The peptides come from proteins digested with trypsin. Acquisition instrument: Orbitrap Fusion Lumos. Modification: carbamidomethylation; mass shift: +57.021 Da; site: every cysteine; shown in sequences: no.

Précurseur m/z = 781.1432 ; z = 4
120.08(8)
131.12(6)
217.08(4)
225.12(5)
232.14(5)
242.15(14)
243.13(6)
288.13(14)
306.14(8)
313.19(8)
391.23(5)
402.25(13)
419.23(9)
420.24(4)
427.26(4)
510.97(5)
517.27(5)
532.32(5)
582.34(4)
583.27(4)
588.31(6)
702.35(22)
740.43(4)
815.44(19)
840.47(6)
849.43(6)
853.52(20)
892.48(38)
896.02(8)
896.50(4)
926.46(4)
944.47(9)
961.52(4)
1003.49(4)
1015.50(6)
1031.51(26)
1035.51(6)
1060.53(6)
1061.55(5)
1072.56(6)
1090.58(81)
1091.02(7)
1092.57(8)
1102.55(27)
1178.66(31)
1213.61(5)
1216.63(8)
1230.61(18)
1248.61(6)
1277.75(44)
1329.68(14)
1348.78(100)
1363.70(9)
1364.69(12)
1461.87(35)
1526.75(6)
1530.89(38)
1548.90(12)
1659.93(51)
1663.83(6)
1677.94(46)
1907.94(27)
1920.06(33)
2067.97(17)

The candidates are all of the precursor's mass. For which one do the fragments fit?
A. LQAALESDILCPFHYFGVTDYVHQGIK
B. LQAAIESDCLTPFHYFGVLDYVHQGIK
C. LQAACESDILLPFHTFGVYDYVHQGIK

Answer: A, LQAALESDILCPFHYFGVTDYVHQGIK. The counts of b and y ions that match are 14 for A, 6 for B and 7 for C.

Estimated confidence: confident
Peak labels:
120.08: imm F
225.12: b2-NH3
242.15: b2
313.19: b3
582.34: y5
1003.49: y26³⁺
1031.51: b18²⁺
1060.53: y9
1091.02: y18²⁺
1216.63: y11
1248.61: y21²⁺
1363.70: y12
1526.75: y13
1663.83: y14
1907.94: y16
2067.97: y17
Likely interfering peptide: GTFIIDPDGVVQASEINADGIGR, charge 3, m/z 782.07; its peaks: y2 232.14, b3 306.14, y4 402.25, b4 419.23, y6 588.31, y7 702.35, y8 815.44, y9 944.47, b10 1015.50, y11 1102.55, y12 1230.61, y13 1329.68